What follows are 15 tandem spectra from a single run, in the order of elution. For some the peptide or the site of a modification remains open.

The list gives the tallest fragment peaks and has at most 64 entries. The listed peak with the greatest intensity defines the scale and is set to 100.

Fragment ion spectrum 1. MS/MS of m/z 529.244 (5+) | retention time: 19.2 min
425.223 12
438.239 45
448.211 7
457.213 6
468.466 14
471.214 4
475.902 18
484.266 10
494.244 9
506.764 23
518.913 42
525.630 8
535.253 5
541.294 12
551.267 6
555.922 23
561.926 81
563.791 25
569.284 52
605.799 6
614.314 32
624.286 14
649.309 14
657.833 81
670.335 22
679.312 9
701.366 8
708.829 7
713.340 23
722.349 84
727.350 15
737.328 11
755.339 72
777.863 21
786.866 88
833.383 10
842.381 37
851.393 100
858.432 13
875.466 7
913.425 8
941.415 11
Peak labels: no assignments
Ranked matches: unassigned
Observed mass: 2641.184 Da

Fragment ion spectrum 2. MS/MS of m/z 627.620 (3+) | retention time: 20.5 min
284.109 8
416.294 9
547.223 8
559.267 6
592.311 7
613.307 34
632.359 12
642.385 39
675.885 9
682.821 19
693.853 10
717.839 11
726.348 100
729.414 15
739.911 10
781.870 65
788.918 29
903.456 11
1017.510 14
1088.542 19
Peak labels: 416.294: y4, 642.385: y6, 729.414: y7, 903.456: y8, 1017.510: y9, 1088.542: y10, 613.307: y11^2, 726.348: y13^2, 717.839: y13-NH3^2, 781.870: y14-NH3^2
Ranked matches:
* DGEQPEHANC[+71.0371]SPEGLVK [0.90]
Observed mass: 1879.838 Da

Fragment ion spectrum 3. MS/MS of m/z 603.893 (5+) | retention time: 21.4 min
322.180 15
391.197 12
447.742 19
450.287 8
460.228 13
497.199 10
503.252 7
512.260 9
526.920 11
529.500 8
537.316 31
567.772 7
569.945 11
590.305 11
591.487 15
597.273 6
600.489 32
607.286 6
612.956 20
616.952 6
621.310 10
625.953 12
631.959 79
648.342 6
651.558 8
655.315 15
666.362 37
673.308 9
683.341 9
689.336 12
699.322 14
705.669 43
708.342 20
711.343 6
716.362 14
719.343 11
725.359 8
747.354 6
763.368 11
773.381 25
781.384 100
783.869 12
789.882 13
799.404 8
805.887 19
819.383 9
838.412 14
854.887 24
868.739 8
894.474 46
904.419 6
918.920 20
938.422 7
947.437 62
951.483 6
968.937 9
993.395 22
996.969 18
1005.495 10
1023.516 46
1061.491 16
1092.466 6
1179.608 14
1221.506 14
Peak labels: 450.287: y3, 537.316: y4, 666.362: y5, 781.384: y6, 391.197: y6^2, 894.474: y7, 447.742: y7^2, 1023.516: y8, 512.260: y8^2, 1179.608: y10, 590.305: y10^2, 719.343: y12^2, 783.869: y13^2, 819.383: y14^2, 673.308: y18^3, 705.669: y19^3, 773.381: b8, 621.310: b13^2, 460.228: b14^3, 725.359: b15^2, 789.882: b16^2, 526.920: b16^3, 569.945: b17^3, 918.920: b18^2, 612.956: b18^3, 947.437: b19^2, 631.959: b19^3, 996.969: b20^2, 1061.491: b21^2, 648.342: y5-H2O, 763.368: y6-H2O, 1005.495: y8-H2O, 503.252: y8-H2O^2, 716.362: b15-H2O^2, 938.422: b19-H2O^2, 600.489: parent-NH3^5
Ranked matches:
* K[+57.0215]GGLSTGDKPGGEHAEEEGVEIDESKFR [0.25]
* KGGLSTGDK[+57.0215]PGGEHAEEEGVEIDESKFR [0.15]
* [+57.0215]-KGGLSTGDKPGGEHAEEEGVEIDESKFR [0.10]
* KGGLSTGDKPGGE[+57.0215]HAEEEGVEIDESKFR [0.05]
Positional isomers that this scan does not fully resolve.
Observed mass: 3014.429 Da

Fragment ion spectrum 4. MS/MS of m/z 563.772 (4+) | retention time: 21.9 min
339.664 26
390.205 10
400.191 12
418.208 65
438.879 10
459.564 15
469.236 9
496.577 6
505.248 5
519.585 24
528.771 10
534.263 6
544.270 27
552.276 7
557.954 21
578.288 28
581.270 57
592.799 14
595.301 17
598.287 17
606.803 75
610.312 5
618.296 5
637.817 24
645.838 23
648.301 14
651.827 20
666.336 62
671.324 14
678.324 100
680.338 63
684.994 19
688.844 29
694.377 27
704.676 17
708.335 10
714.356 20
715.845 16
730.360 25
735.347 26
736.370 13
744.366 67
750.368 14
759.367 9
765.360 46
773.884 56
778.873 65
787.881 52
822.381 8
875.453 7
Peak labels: 418.208: y4, 581.270: y5, 678.324: y6, 339.664: y6^2, 765.360: y7, 469.236: b7^2, 606.803: b9^2, 680.338: b10^2, 744.366: b11^2, 496.577: b11^3, 787.881: b12^2, 400.191: y4-H2O, 534.263: b8-NH3^2, 598.287: b9-NH3^2, 671.324: b10-H2O^2, 735.347: b11-H2O^2, 778.873: b12-H2O^2
Ranked matches:
* VDRTDRH[+57.0215]FQFQSPYEGGR [0.15]
* VD[+57.0215]RTDRHFQFQSPYEGGR [0.10]
* VDRTD[+57.0215]RHFQFQSPYEGGR [0.10]
Positional isomers that this scan does not fully resolve.
Observed mass: 2251.059 Da

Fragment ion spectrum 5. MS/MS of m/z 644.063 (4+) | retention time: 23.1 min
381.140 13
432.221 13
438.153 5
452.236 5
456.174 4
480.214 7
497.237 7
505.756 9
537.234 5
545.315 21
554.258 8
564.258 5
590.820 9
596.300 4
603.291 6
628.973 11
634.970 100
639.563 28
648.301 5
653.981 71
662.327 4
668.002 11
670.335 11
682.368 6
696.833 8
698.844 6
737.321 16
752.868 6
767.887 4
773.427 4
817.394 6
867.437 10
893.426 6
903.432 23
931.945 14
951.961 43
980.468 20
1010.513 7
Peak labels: 432.221: y4, 682.368: y6, 1010.513: y9, 505.756: y9^2, 670.335: y12^2, 903.432: y17^2, 931.945: y18^2, 980.468: y19^2, 653.981: y19^3, 497.237: b5-H2O, 596.300: b6-H2O, 639.563: parent-H2O^4
Ranked matches:
* QGETVVPGGTGGH[+57.0215]SLEAQEHLAEGR [0.15]
* QGETVVPGGTGGHSLE[+57.0215]AQEHLAEGR [0.10]
Positional isomers that this scan does not fully resolve.
Observed mass: 2572.223 Da

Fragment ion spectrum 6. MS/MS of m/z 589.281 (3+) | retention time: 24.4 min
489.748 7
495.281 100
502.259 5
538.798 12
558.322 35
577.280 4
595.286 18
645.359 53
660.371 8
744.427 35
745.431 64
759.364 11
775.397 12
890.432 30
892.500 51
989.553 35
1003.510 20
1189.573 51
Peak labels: 660.371: y5, 775.397: y6, 890.432: y7, 1003.510: y8, 502.259: y8^2, 1189.573: y10, 595.286: y10^2, 759.364: y13^2
Ranked matches:
* TFNDVGEIDDEEKVR [0.90]
Observed mass: 1764.821 Da

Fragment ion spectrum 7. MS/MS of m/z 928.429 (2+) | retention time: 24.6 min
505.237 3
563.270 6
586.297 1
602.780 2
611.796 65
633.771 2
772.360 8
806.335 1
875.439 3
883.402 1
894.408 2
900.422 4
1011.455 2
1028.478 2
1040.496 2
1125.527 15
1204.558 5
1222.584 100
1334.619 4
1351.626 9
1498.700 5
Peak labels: 586.297: y5, 772.360: y7, 900.422: y8, 1028.478: y9, 1125.527: y10, 563.270: y10^2, 1222.584: y11, 611.796: y11^2, 1351.626: y12, 1498.700: y13, 1011.455: y9-NH3
Ranked matches:
* IDEFEPPQQGEQEGPR [0.99]
Observed mass: 1854.843 Da

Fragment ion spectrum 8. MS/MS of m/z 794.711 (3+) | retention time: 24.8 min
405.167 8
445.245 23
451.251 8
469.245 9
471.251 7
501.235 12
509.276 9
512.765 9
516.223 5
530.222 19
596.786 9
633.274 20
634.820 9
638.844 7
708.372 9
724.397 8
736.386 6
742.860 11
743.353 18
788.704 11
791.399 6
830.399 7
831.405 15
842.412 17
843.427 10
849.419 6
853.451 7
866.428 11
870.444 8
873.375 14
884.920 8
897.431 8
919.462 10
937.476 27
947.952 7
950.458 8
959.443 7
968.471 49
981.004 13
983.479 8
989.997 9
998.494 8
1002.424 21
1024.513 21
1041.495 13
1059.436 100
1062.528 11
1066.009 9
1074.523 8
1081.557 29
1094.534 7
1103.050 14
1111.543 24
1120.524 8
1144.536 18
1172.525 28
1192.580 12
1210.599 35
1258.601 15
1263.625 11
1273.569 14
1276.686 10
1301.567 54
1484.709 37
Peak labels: 509.276: y4, 724.397: y6, 853.451: y7, 968.471: y8, 1081.557: y9, 1210.599: y10, 873.375: b8, 1002.424: b9, 1059.436: b10, 530.222: b10^2, 1172.525: b11, 1301.567: b12, 950.458: y8-H2O, 1192.580: y10-H2O, 1273.569: a12, 788.704: parent-H2O^3, 471.251: int IEID
Ranked matches:
* SGGERAE[+57.0215]EEGIEIDESKFTNK [0.20]
* SGGE[+57.0215]RAEEEGIEIDESKFTNK [0.20]
* SGGERAEE[+57.0215]EGIEIDESKFTNK [0.20]
* [+57.0215]-SGGERAEEEGIEIDESKFTNK [0.10]
Positional isomers that this scan does not fully resolve.
Observed mass: 2381.111 Da

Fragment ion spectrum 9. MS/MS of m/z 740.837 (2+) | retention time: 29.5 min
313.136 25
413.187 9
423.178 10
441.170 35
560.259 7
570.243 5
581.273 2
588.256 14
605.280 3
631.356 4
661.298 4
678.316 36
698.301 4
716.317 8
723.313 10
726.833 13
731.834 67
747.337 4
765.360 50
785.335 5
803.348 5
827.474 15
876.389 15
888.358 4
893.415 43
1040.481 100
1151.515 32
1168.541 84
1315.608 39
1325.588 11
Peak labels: 581.273: y5, 678.316: y6, 765.360: y7, 893.415: y8, 1040.481: y9, 1168.541: y10, 1315.608: y11, 588.256: b4, 716.317: b5, 803.348: b6, 661.298: y6-NH3, 747.337: y7-H2O, 876.389: y8-NH3, 1151.515: y10-NH3, 423.178: b3-H2O, 570.243: b4-H2O, 698.301: b5-H2O, 785.335: b6-H2O, 560.259: a4, 731.834: parent-H2O^2
Ranked matches:
* [+27.9949]-HFQFQSPYEGGR [0.85]
From protein: Oleosin 21.2 kDa (At5g40420, Q39165); Observed mass: 1479.659 Da

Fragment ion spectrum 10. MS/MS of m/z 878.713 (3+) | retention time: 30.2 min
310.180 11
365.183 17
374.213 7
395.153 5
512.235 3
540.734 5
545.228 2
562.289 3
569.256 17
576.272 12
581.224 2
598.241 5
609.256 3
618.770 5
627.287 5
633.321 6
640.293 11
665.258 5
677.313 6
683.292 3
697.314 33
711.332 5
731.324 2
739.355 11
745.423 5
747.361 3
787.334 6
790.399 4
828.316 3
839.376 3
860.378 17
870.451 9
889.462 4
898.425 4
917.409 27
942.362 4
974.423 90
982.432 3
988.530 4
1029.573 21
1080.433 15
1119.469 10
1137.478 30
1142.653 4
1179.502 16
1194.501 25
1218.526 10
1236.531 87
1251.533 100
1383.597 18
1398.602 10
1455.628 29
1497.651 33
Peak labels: 310.180: y2, 512.235: y4, 569.256: y5, 640.293: y6, 697.314: y7, 860.378: y8, 917.409: y9, 974.423: y10, 1137.478: y11, 1194.501: y12, 1251.533: y13, 1398.602: y14, 1455.628: y15, 739.355: b6, 1080.433: b9, 1179.502: b10, 1236.531: b11, 618.770: b11^2, 1383.597: b12, 1497.651: b14, 1119.469: y11-H2O, 1218.526: b11-H2O, 683.292: b12-H2O^2
Ranked matches:
* VHQPNYED[-18.0106]DVGFGGYGGYGAGSDYK [0.35]
* VHQPNYEDD[-18.0106]VGFGGYGGYGAGSDYK [0.35]
* VHQPNYE[-18.0106]DDVGFGGYGGYGAGSDYK [0.15]
Positional isomers that this scan does not fully resolve.
From protein: Oleosin 20.3 kDa (OL2, Q42431); Observed mass: 2633.117 Da

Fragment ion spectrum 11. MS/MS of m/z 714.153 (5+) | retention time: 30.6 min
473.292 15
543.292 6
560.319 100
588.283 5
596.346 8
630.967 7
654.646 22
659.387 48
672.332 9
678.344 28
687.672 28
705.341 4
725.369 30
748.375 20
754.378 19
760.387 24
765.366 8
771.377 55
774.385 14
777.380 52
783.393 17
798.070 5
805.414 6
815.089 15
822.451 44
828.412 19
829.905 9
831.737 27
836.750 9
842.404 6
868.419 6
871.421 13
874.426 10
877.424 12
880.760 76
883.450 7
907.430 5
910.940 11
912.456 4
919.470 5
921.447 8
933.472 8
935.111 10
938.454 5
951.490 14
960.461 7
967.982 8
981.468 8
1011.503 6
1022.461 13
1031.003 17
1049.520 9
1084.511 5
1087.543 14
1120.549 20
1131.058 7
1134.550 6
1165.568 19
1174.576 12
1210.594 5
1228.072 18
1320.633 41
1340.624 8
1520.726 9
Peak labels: 473.292: y4, 560.319: y5, 659.387: y6, 822.451: y7, 951.490: y8, 883.450: y15^2, 1031.003: y18^2, 687.672: y18^3, 588.283: b6, 774.385: b8, 921.447: b9, 1049.520: b10, 1120.549: b11, 760.387: b22^3, 543.292: y5-NH3, 805.414: y7-NH3, 933.472: y8-H2O, 1131.058: b22-H2O^2, 1174.576: b23-H2O^2
Ranked matches:
* GKGMVDSVFQAPMGTGTHH[+57.0215]AVLSSYEYVSQGLR [0.30]
Observed mass: 3565.729 Da

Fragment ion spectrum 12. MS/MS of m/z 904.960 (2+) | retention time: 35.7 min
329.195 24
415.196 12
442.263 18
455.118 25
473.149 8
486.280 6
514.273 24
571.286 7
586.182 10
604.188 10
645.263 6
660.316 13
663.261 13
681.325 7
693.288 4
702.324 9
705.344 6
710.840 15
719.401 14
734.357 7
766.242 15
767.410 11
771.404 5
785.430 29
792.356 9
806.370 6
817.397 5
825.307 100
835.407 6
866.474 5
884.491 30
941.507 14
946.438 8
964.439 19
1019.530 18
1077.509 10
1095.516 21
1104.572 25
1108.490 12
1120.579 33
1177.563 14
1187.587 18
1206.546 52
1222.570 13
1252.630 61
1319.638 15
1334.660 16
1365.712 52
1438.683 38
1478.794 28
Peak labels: 705.344: y7, 1438.683: y14, 884.491: b9, 941.507: b10, 1104.572: b11, 1334.660: b13, 767.410: b8-H2O, 866.474: b9-H2O, 415.196: int PPGY, 571.286: int PPGYVG
Ranked matches:
* LIGSPPGYVGYTEGGQLT [0.90]
Observed mass: 1807.905 Da

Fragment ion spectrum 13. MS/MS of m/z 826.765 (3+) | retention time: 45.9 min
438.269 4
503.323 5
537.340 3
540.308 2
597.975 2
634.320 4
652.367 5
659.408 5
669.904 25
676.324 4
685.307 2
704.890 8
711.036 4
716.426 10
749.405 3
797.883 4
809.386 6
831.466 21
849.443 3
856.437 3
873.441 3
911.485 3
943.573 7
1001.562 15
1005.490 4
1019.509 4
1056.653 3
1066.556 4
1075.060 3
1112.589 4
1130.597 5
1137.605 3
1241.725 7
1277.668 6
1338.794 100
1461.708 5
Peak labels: 503.323: y5, 659.408: y7, 716.426: y8, 831.466: y9, 1001.562: y11, 1130.597: y12, 1277.668: y13, 856.437: y17^2, 1075.060: y21^2, 540.308: b5, 1005.490: b9, 1112.589: y12-H2O, 797.883: y16-H2O^2, 1066.556: y21-NH3^2, 749.405: b7-H2O, 438.269: int PIVQ, 537.340: int PIVQV, 676.324: int PIVQVD[+23.9581]
Ranked matches:
* SEIPIVQVDPVFEGLDGGVGSLVK and an aluminium ion in place of three protons (+23.958 Da), position not fixed by the fragments [0.40]
Observed mass: 2477.273 Da

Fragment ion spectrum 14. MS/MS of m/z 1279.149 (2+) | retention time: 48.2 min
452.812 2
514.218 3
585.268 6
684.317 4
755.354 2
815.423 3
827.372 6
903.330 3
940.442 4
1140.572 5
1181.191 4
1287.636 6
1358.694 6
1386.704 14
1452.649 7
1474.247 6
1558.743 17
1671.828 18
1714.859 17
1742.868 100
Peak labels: 815.423: y8, 827.372: b8, 940.442: b9, 1140.572: b11, 1287.636: b12, 1386.704: b13, 1558.743: b15, 1671.828: b16, 1742.868: b17, 514.218: int PDVSD
Ranked matches:
* RASENGPDLSIFVGDLAPDVSDAVL [0.90]
Observed mass: 2556.283 Da

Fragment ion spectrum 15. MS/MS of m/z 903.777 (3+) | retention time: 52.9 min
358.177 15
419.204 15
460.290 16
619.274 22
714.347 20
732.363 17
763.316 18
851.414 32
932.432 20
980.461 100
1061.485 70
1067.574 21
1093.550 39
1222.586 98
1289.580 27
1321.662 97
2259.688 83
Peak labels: 851.414: y7, 980.461: y8, 1093.550: y9, 1222.586: y10, 1321.662: y11, 419.204: b4, 619.274: b6, 732.363: b7, 932.432: b9, 1061.485: b10, 1289.580: b12, 714.347: b7-H2O
Ranked matches:
* ATM[+15.9949]VAEIAEEVEVVEIEDFEELAK [0.90]
Observed mass: 2708.309 Da

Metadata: Source species: Arabidopsis thaliana. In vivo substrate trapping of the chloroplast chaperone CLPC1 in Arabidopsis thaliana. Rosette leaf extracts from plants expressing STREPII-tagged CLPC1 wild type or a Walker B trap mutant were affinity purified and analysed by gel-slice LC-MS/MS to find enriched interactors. Recorded for this sample: material: rosette leaf, StrepTactin affinity eluate. Protease used: trypsin. Which instrument? Q Exactive.